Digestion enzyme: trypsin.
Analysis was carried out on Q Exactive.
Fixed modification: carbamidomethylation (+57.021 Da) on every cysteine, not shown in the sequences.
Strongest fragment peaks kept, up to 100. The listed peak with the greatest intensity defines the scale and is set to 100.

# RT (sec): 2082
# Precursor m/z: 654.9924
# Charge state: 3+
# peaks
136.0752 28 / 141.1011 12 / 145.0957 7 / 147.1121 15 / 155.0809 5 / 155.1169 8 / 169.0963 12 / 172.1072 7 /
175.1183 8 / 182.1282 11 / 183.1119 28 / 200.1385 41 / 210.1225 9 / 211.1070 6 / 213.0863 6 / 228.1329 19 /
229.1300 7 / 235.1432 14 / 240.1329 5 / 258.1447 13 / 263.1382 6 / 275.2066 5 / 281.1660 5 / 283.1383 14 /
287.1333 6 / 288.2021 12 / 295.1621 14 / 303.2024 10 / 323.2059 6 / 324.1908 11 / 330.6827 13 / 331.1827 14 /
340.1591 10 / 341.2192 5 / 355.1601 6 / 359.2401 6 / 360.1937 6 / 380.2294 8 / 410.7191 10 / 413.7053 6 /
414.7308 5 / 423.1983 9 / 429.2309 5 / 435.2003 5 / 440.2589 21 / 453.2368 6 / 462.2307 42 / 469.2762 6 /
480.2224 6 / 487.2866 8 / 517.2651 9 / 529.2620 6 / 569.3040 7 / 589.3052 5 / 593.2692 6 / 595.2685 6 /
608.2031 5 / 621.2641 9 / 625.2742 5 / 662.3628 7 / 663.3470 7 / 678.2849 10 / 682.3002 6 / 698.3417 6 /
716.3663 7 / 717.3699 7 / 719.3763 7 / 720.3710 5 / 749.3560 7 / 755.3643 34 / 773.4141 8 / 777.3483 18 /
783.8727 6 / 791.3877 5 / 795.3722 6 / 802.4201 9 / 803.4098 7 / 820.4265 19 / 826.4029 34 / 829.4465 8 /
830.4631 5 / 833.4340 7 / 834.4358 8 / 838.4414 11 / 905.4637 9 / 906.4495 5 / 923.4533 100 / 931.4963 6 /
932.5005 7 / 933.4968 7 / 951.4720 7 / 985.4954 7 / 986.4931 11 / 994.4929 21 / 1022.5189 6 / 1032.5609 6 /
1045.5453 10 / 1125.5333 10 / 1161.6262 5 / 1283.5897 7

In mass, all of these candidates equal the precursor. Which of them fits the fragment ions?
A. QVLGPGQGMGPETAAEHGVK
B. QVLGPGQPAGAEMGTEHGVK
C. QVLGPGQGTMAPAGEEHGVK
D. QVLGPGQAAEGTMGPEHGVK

QVLGPGQGTMAPAGEEHGVK, listed as C. Count of matched b and y ions: 8 for A, 7 for B, 16 for C and 8 for D.

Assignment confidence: 0.99
Peak identities: 141.1011 is internal AP-CO | 147.1121 is y1 | 155.0809 is internal GP | 169.0963 is internal AP | 200.1385 is a2 | 210.1225 is b2-H2O | 211.1070 is b2-NH3 | 228.1329 is b2 | 240.1329 is internal APA | 283.1383 is internal PGQ | 287.1333 is internal QGT | 303.2024 is y3 | 323.2059 is b3-H2O | 324.1908 is b3-NH3 | 340.1591 is internal GPGQ | 341.2192 is b3 | 355.1601 is internal PAGE | 380.2294 is b4-H2O | 413.7053 is y8++ | 423.1983 is internal EHGV | 440.2589 is y4 | 462.2307 is y9++ | 569.3040 is y5 | 621.2641 is internal PAGEEH | 662.3628 is b7-H2O | 663.3470 is b7-NH3 | 698.3417 is y6 | 719.3763 is b8-H2O | 720.3710 is b8-NH3 | 755.3643 is y7 | 820.4265 is b9-H2O | 826.4029 is y8 | 838.4414 is b9 | 923.4533 is y9 | 951.4720 is b10-H2O | 994.4929 is y10 | 1125.5333 is y11 | 1283.5897 is y13